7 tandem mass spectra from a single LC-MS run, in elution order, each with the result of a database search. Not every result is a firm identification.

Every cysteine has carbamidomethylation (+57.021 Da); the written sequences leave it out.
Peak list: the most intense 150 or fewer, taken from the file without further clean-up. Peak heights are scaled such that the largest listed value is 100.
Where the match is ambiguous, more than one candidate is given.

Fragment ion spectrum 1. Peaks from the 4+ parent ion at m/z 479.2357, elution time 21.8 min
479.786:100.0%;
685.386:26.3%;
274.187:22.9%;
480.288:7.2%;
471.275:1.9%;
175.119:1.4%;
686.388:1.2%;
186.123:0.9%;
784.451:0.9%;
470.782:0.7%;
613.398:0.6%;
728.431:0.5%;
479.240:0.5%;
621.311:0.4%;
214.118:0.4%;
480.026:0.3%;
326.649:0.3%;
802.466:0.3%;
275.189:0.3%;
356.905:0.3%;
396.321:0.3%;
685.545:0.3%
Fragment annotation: no ion series assigned
Rank 1: no peptide assigned

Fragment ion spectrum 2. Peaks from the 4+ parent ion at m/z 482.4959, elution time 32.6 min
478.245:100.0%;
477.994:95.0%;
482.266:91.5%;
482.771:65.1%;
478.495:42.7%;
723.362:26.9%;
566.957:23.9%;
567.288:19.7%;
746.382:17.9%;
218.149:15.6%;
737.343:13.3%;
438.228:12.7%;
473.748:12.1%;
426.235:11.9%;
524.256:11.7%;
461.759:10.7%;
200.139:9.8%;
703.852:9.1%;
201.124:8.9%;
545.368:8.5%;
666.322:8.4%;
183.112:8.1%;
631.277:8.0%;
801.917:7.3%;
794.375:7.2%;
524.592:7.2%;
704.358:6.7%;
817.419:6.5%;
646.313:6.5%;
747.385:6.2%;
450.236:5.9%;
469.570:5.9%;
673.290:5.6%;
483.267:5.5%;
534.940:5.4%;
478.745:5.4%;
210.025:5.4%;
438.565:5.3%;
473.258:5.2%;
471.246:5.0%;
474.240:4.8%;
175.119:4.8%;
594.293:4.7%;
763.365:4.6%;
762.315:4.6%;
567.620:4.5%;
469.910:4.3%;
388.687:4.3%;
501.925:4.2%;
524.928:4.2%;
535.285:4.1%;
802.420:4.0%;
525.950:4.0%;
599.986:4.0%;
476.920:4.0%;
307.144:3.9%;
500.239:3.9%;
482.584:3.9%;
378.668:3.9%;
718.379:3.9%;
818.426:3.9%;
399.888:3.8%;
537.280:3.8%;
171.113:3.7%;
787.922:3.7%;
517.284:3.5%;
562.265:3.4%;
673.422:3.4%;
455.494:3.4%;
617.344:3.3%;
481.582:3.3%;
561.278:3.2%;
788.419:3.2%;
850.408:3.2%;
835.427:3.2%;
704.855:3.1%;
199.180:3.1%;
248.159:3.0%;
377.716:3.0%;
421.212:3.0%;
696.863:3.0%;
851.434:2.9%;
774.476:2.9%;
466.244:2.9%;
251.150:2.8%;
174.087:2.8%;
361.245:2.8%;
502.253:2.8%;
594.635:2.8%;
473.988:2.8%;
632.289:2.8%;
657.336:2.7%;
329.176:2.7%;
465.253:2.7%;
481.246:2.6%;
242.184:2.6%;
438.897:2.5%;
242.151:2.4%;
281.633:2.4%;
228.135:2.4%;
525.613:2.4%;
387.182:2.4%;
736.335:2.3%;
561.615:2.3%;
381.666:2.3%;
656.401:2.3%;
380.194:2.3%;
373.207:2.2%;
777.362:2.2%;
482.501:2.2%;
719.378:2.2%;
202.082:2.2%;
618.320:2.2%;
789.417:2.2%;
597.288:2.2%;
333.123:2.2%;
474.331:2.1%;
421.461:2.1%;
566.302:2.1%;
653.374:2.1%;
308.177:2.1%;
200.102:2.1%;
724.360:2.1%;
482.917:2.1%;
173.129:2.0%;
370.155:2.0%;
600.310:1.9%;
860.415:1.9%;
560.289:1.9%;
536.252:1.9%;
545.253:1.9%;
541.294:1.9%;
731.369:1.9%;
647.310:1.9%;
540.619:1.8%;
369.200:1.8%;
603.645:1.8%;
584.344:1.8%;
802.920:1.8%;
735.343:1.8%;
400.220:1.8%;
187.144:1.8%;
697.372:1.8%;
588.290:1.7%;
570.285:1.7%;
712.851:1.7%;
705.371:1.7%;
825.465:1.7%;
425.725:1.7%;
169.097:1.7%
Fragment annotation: no ion series assigned
Rank 1: unassigned

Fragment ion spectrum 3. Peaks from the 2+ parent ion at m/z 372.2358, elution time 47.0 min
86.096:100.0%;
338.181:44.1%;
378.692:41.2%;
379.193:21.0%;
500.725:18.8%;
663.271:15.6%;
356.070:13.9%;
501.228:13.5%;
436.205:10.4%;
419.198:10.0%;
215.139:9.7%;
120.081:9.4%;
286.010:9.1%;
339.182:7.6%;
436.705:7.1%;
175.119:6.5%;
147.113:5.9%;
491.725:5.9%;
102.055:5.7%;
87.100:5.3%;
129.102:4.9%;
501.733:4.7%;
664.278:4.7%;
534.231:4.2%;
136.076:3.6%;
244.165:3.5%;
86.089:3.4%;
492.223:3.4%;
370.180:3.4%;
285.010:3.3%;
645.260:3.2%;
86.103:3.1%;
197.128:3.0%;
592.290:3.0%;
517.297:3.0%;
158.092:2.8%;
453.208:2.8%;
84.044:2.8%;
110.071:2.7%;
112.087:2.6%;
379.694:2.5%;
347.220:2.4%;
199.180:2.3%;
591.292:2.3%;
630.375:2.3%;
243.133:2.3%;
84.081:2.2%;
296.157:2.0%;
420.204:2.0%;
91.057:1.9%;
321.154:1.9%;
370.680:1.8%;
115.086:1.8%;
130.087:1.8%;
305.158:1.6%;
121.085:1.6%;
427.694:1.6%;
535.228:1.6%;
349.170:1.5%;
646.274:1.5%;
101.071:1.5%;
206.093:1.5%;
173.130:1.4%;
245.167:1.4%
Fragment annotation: no ion series assigned
Rank 1: unidentified

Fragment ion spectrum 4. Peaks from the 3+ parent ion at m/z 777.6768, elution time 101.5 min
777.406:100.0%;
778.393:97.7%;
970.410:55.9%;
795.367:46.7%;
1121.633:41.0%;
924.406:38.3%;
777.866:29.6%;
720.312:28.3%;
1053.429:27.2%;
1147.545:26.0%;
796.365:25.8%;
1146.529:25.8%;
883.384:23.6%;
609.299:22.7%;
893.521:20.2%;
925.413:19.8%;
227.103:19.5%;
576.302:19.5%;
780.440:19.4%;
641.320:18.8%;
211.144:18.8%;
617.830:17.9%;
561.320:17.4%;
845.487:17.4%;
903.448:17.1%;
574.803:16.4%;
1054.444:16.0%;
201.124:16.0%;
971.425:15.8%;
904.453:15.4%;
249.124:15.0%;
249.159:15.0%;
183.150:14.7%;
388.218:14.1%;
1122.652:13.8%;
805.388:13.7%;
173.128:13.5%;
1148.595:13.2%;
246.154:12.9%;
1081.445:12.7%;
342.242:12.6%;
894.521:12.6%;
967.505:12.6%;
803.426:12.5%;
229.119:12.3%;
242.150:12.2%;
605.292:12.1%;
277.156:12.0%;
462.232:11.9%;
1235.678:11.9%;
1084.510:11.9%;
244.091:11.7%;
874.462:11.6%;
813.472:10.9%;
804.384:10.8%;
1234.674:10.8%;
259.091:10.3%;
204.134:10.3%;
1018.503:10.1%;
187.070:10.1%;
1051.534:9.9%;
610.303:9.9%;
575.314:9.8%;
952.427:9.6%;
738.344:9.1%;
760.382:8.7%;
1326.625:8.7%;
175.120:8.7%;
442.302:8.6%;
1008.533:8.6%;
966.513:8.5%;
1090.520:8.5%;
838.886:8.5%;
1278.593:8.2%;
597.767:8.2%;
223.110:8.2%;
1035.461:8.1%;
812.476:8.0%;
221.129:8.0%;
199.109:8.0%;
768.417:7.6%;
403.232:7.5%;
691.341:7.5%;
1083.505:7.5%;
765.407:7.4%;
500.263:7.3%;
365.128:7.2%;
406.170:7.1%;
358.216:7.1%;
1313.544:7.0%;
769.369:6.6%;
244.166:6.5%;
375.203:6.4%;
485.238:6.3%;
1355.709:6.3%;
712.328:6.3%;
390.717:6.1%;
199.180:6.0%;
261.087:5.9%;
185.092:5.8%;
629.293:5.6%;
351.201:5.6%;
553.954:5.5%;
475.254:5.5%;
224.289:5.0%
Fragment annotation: no ion series assigned
Rank 1: no peptide assigned
Seems to contain ions of: IYPHGLVLLDLQSYDSDAQGK (3+, m/z 778.06): y2 204.134, b2 277.156, y4 403.232, y6 605.292, y7 720.312, b7 780.440, y8 883.384, b8 893.521, y9 970.410, b10 1121.633

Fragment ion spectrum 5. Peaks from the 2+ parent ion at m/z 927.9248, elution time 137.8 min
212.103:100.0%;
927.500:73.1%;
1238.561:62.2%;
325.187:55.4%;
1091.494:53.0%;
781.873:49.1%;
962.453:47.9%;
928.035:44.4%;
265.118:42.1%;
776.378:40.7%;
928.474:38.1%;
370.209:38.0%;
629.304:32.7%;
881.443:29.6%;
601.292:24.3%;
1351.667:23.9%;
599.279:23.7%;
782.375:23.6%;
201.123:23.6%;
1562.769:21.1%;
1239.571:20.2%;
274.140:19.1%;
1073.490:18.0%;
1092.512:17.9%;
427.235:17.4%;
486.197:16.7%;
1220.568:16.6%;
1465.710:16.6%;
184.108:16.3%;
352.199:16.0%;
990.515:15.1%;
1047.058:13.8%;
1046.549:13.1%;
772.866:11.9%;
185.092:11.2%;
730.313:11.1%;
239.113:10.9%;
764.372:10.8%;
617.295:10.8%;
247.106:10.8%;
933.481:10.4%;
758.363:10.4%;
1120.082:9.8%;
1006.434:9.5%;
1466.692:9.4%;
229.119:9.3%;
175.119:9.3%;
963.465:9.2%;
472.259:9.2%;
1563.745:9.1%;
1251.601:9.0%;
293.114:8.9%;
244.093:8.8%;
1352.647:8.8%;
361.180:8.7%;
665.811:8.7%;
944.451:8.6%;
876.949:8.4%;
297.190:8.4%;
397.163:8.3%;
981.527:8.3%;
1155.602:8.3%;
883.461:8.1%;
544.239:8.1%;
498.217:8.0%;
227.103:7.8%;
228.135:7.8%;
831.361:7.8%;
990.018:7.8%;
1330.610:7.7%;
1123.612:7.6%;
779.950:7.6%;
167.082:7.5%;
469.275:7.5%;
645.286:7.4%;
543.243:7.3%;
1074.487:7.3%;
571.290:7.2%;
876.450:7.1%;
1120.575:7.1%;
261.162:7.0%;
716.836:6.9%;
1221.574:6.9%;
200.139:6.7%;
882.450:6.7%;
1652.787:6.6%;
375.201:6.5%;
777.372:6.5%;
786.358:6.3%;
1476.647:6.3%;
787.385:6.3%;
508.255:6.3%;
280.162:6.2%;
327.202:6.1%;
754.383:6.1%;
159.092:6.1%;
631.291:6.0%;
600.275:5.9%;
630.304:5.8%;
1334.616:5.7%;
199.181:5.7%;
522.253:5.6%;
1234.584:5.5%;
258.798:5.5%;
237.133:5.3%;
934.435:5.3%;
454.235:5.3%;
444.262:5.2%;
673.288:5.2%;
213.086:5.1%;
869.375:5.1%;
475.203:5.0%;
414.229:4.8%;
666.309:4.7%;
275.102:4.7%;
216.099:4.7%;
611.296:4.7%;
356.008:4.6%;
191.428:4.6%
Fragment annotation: no ion series assigned
Rank 1: unidentified

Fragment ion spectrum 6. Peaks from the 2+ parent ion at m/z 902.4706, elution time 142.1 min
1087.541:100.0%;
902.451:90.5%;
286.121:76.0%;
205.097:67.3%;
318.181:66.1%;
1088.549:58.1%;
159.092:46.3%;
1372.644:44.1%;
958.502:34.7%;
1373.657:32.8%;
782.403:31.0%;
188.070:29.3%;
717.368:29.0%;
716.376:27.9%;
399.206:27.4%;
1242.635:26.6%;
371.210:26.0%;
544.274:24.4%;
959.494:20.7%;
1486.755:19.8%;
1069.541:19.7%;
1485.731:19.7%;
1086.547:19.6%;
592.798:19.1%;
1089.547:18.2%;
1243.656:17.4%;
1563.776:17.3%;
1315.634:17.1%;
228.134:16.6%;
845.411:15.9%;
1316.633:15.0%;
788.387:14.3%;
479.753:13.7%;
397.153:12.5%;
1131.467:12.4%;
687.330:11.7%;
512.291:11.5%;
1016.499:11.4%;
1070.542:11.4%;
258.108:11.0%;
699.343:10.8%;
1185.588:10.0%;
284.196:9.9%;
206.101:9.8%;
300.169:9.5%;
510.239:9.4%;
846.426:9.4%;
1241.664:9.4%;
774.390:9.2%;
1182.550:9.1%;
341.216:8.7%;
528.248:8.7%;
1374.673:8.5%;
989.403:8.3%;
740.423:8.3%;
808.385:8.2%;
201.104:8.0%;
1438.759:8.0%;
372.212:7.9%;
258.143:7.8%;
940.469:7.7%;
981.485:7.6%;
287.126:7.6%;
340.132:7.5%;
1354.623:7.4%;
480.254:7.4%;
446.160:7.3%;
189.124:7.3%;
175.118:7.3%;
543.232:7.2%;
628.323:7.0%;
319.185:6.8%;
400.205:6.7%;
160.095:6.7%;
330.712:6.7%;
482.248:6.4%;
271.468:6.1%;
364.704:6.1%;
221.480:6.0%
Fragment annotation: no ion series assigned
Rank 1: no peptide assigned

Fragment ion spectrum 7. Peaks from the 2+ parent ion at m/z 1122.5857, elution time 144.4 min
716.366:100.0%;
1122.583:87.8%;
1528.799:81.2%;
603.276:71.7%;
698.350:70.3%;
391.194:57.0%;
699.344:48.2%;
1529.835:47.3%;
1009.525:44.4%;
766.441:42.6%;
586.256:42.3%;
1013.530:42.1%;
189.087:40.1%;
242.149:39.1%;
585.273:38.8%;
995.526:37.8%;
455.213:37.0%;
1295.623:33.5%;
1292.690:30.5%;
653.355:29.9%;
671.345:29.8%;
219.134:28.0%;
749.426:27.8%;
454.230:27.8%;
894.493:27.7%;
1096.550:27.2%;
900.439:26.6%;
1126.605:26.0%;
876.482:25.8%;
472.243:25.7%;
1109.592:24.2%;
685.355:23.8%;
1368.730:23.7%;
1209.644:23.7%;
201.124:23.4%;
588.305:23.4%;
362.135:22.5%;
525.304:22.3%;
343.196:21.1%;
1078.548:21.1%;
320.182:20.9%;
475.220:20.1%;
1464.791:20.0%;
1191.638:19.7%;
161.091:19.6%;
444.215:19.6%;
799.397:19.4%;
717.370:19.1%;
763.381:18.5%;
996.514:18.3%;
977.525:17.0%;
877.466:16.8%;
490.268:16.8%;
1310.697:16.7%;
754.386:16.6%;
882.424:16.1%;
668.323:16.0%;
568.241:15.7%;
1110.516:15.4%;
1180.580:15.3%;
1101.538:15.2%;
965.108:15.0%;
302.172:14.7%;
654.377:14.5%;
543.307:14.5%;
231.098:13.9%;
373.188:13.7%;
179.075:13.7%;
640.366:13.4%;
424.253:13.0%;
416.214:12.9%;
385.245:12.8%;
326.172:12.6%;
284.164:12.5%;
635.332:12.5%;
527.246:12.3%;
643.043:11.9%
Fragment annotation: no ion series assigned
Rank 1: no reliable match

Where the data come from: The sample derives from Cricetulus griseus. Conditions of this sample: strain: CHO-K1 (monoclonal antibody producing); material: cells; medium: SFM-II; treatment: 37 °C (no shift). enzyme=trypsin. Fragmentation by HCD; spectra measured on Orbitrap Eclipse.